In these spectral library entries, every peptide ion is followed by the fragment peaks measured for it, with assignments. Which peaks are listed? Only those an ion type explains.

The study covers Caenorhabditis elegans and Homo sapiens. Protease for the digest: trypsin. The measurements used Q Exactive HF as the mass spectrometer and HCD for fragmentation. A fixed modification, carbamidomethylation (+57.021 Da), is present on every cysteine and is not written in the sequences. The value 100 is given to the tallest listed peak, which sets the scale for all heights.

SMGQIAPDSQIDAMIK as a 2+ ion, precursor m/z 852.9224
129.102|49 = y1-H2O,
130.087|32 = y1-NH3,
147.113|55 = y1,
191.085|51 = a2,
219.080|68 = b2,
260.198|14 = y2,
276.102|17 = b3,
299.172|24 = internal-GQI,
317.129|14 = internal-MGQ,
404.161|40 = b4,
428.181|16 = internal-PDSQ,
462.273|15 = y4,
541.263|12 = internal-PDSQI,
559.286|19 = y10^2,
577.303|20 = y5,
656.294|16 = internal-PDSQID,
905.476|17 = y8,
1117.558|100 = y10,
1188.594|54 = y11
Probability correct: 0.99